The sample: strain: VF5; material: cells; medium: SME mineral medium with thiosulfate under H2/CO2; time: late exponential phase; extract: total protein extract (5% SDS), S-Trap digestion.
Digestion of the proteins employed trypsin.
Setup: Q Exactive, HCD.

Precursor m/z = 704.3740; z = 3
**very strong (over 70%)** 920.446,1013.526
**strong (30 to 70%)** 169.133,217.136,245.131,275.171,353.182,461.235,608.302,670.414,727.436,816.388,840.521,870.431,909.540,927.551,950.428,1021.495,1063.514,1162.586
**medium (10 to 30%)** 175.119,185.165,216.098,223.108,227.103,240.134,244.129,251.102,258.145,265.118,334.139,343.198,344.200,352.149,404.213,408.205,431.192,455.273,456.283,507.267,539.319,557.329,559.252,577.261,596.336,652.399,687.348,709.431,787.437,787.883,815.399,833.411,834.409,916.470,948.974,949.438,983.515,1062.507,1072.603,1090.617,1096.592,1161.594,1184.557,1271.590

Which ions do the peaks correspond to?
[(275.171, "y3 +GAK"), (404.213, "y4 +E"), (461.235, "y5 +G"), (608.302, "y6 +F"), (353.182, "y7(2+) +P"), (833.411, "y8 +Q"), (920.446, "y9 +S"), (1021.495, "y10 +T"), (1184.557, "y11 +Y"), (1271.590, "y12 +S"), (244.129, "b2 +KD"), (343.198, "b3 +V"), (456.283, "b4 +L"), (557.329, "b5 +T"), (670.414, "b6 +I"), (727.436, "b7 +G"), (840.521, "b8 +L"), (927.551, "b9 +S"), (1090.617, "b10 +Y"), (596.336, "b11(2+) +T"), (258.145, "y3-17"), (687.348, "y7-18"), (815.399, "y8-18"), (816.388, "y8-17"), (408.205, "y8-18(2+)"), (227.103, "b2-17"), (539.319, "b5-18"), (652.399, "b6-18"), (709.431, "b7-18"), (909.540, "b9-18"), (455.273, "b9-18(2+)"), (1072.603, "b10-18"), (216.098, "internal-SQ"), (223.108, "internal-SY-28"), (251.102, "internal-SY"), (265.118, "internal-YT"), (334.139, "internal-FGE"), (352.149, "internal-SYT"), (431.192, "internal-PFGE"), (559.252, "internal-PFGEGA")]

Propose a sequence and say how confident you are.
{"KDVLTIGLSYTSQPFGEGAK": "99%"}
Probable co-eluting peptide: KQQNIEEILPELQLEER, charge 3, m/z 703.71; its peaks: y1 175.119, b7 870.431, y7 916.470, b8 983.515, y8 1013.526, b9 1096.592